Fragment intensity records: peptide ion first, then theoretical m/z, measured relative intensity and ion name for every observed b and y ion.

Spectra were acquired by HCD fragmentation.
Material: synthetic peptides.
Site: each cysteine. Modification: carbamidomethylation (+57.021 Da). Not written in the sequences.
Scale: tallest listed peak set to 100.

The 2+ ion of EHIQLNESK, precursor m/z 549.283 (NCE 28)
147.113 9 y1
234.145 41 y2
267.109 80 b2
363.187 9 y3
380.193 36 b3
477.230 20 y4
484.762 41 y8^2
508.251 9 b4
590.314 32 y5
621.336 7 b5
718.373 66 y6
735.378 5 b6
831.457 100 y7
864.421 16 b7
951.453 5 b8

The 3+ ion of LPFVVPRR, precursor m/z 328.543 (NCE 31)
175.119 33 y1
211.144 2 b2
214.640 8 y3^2
264.174 9 y4^2
313.708 25 y5^2
387.243 100 y6^2
428.273 24 y3
435.769 41 y7^2
527.341 11 y4
626.410 10 y5
773.478 6 y6

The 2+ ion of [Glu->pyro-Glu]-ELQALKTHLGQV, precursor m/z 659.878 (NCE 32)
118.086 1 y1
225.123 9 b2
246.145 10 y2
303.166 8 y3
353.182 100 b3
391.730 1 y7^2
416.250 7 y4
424.219 62 b4
448.272 2 y8^2
452.256 22 b8^2
483.790 5 y9^2
508.798 9 b9^2
537.303 27 b5
547.819 4 y10^2
553.309 10 y5
601.338 28 b11^2
654.357 16 y6
766.446 7 b7
782.452 33 y7
895.536 19 y8
903.505 18 b8
966.573 15 y9
1016.589 12 b9
1073.610 9 b10

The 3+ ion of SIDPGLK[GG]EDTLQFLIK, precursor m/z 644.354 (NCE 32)
147.113 14 y1
187.144 1 y3^2
201.123 39 b2
260.197 15 y2
316.150 21 b3
373.281 8 y3
520.349 11 y4
583.309 2 b6
648.408 15 y5
674.877 14 y10^2
731.419 6 y11^2
759.930 7 y12^2
761.492 10 y6
808.456 100 y13^2
825.446 2 b7
862.540 9 y7
865.970 18 y14^2
977.567 14 y8
1106.609 22 y9
1348.747 12 y10
1518.853 3 y12

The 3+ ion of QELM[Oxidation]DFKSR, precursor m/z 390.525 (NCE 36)
175.119 36 y1
195.627 5 y3^2
262.151 100 y2
269.161 45 y4^2
326.674 7 y5^2
390.246 96 y3
400.192 10 y6^2
456.734 3 y7^2
537.314 55 y4
652.341 47 y5
799.377 6 y6

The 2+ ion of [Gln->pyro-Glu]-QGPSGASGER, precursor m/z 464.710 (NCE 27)
175.119 10 y1
266.114 8 b3
304.162 5 y2
353.146 19 b4
361.183 27 y3
380.683 44 y8^2
410.167 24 b5
448.215 73 y4
481.204 13 b6
519.252 46 y5
568.236 4 b7
576.274 100 y6
663.306 23 y7

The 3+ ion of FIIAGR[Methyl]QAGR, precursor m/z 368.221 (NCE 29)
175.119 5 y1
261.160 4 b2
303.178 2 y3
329.691 4 y6^2
365.209 24 y7^2
421.751 100 y8^2
431.236 4 y4
478.293 19 y9^2

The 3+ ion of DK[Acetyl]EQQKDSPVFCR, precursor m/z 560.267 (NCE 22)
175.119 2 y1
286.140 31 b2
335.150 4 y2
339.673 94 y5^2
383.189 12 y6^2
400.201 4 b6^2
415.182 13 b3
457.714 34 b7^2
482.218 37 y3
501.230 71 b8^2
504.750 12 y8^2
543.241 6 b4
549.757 15 b9^2
568.779 9 y9^2
581.286 23 y4
599.291 11 b10^2
632.809 19 y10^2
671.299 9 b5
678.339 82 y5
697.330 100 y11^2
765.371 14 y6
799.394 2 b6
880.398 10 y7
914.421 9 b7
1001.453 39 b8

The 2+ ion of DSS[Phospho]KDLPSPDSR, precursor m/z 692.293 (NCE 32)
175.119 2 y1
203.066 1 b2
262.151 44 y2
329.661 1 y6^2
474.231 7 y4
507.764 9 y9^2
561.263 8 y5
613.187 5 b5
658.315 100 y6
771.400 36 y7
886.427 28 y8
1014.521 8 y9

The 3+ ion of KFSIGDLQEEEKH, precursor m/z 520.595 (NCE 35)
156.077 91 y1
207.111 7 y3^2
271.632 1 y4^2
276.171 12 b2
284.172 21 y2
324.671 2 b6^2
336.153 2 y5^2
363.203 6 b3
381.213 4 b7^2
400.183 5 y6^2
413.214 15 y3
456.725 10 y7^2
476.287 11 b4
514.238 4 y8^2
533.308 9 b5
542.257 21 y4
542.749 19 y9^2
599.291 10 y10^2
642.807 14 y11^2
648.335 100 b6
671.299 47 y5
716.341 7 y12^2
761.419 21 b7
799.358 12 y6
889.478 5 b8
912.442 6 y7
1027.469 4 y8
1084.491 20 y9
1197.575 1 y10

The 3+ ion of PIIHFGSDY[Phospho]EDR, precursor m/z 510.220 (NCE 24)
175.119 15 y1
211.144 15 b2
231.147 6 b4^2
290.146 12 y2
304.681 7 b5^2
324.228 3 b3
333.192 14 b6^2
376.708 8 b7^2
389.126 3 y5^2
419.188 5 y3
432.642 7 y6^2
434.222 12 b8^2
461.287 29 b4
534.687 36 y8^2
555.736 5 b9^2
603.217 29 y9^2
620.258 5 b10^2
659.759 100 y10^2
662.218 11 y4
665.377 3 b6
677.771 14 b11^2
716.301 64 y11^2
752.409 7 b7
777.245 9 y5
864.277 14 y6
921.299 26 y7
1068.367 17 y8

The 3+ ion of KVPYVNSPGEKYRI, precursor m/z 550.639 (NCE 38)
132.102 6 y1
228.171 19 b2
288.203 6 y2
431.743 42 y7^2
451.266 19 y3
475.259 26 y8^2
532.280 13 y9^2
579.361 23 y4
581.814 26 y10^2
663.346 19 y11^2
708.404 10 y5
711.872 19 y12^2
765.425 26 y6
862.478 100 y7
949.510 39 y8
1063.553 64 y9
1162.621 35 y10
1325.685 10 y11

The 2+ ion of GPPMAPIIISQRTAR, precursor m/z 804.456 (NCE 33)
155.081 78 b2
175.119 100 y1
246.156 7 y2
252.134 57 b3
347.204 7 y3
383.175 31 b4
454.212 70 b5
577.854 69 y10^2
613.372 29 y11^2
718.395 7 y6
727.419 27 y13^2
775.945 29 y14^2
777.433 8 b8
831.480 9 y7
890.517 6 b9
944.564 7 y8
1154.700 95 y10
1225.738 15 y11
1356.778 12 y12
1433.793 18 b14
1453.831 44 y13